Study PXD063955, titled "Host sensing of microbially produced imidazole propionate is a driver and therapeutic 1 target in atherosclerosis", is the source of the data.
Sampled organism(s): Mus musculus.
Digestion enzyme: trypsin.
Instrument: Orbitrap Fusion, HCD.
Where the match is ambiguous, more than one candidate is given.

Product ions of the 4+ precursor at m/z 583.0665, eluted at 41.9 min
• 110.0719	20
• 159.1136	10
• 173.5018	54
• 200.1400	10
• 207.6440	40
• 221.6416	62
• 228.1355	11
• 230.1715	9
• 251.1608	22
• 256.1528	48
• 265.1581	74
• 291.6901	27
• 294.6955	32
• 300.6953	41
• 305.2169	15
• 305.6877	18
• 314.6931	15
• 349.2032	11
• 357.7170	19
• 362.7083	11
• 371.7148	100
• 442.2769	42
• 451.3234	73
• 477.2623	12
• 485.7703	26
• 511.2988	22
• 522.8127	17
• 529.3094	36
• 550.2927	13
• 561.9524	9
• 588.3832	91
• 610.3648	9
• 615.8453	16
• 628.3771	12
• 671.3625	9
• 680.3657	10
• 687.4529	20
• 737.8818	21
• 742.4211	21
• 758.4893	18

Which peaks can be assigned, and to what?
110.0719 [immonium H] | 200.1400 [int. NL-CO] | 221.6416 [b1++] | 228.1355 [int. NL] | 256.1528 [b2-H2O++] | 265.1581 [b2++] | 294.6955 [y2++] | 305.2169 [tag ion] | 305.6877 [b3-H2O++] | 314.6931 [b3++] | 362.7083 [b4-H2O++] | 371.7148 [b4++] | 442.2769 [b1+] | 451.3234 [y1+] | 477.2623 [b6-NH3++] | 485.7703 [b6++] | 511.2988 [b2-H2O+] | 522.8127 [y7++] | 529.3094 [b2+] | 550.2927 [b7++] | 588.3832 [y2+] | 610.3648 [b3-H2O+] | 615.8453 [y9++] | 628.3771 [b3+] | 671.3625 [y10-H2O++] | 680.3657 [y10++] | 687.4529 [y3+] | 737.8818 [y11++] | 742.4211 [b4+] | 758.4893 [y4+]

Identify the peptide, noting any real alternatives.
[+304.2071]-HSVNLDEGESAQAVHK[+304.2071]
Probability: 99%

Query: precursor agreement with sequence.
The calculated value is m/z 583.0653, and the resulting error is +2.1 ppm.

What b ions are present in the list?
b1, b2, b3, b4, b6 and b7.